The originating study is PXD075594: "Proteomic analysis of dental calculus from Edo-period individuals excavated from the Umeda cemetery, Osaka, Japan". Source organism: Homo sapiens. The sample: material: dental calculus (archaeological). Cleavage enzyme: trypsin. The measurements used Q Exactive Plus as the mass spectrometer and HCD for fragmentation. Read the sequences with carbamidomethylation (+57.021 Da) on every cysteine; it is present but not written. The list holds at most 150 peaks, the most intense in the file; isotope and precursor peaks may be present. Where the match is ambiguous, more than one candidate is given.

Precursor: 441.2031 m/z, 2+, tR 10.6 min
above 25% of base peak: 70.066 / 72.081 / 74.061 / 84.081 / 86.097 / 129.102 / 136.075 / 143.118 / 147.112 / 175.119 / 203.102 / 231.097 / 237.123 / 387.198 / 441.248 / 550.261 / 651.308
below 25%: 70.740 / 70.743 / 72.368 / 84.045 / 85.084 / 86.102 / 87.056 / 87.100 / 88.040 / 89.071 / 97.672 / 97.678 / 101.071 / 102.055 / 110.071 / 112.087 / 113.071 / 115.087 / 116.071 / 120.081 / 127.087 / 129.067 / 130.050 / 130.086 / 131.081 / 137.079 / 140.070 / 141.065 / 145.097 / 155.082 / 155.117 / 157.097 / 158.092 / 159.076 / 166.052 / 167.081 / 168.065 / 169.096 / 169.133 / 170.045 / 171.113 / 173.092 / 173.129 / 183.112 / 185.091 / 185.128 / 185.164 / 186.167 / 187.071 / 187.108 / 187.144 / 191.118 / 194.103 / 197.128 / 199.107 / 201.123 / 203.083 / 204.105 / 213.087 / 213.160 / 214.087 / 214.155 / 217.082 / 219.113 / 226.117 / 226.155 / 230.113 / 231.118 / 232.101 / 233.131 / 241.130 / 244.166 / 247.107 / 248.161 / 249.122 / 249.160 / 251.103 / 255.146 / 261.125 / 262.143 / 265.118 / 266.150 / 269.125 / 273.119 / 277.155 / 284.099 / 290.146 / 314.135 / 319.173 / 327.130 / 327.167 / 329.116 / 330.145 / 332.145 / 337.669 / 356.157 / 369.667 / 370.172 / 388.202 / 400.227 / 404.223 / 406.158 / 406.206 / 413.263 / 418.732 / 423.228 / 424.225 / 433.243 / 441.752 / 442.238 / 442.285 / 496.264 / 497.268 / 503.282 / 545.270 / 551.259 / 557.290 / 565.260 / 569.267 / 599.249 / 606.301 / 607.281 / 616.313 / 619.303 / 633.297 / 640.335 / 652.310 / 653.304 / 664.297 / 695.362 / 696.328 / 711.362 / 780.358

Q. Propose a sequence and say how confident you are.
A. {"TETYPDR": "secure"}

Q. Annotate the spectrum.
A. 70.066 (imm(P)), 74.061 (a1), 84.045 (imm(E-H2O)), 88.040 (imm(D)), 102.055 (imm(E)), 112.087 (imm(R-NH3)), 136.075 (imm(Y)), 137.079 (imm(Y) iso1), 158.092 (y1-NH3), 175.119 (y1), 203.102 (a2), 204.105 (a2 iso1), 213.087 (b2-H2O), 231.097 (b2), 232.101 (b2 iso1), 273.119 (y2-NH3), 290.146 (y2), 314.135 (b3-H2O), 332.145 (b3), 370.172 (y3-NH3), 387.198 (y3), 388.202 (y3 iso1), 550.261 (y4), 551.259 (y4 iso1), 633.297 (y5-H2O), 651.308 (y5), 652.310 (y5 iso1), 780.358 (y6)

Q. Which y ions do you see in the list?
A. y1, y2, y3, y4, y5 and y6.

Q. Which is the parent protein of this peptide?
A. Protein unc-13 homolog D (UNC13D, Q70J99), residues 267 to 273.

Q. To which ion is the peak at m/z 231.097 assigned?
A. The annotation at m/z 231.097 is b2, which stands for the first 2 residues (TE), charge 1+.

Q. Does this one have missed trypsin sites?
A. None.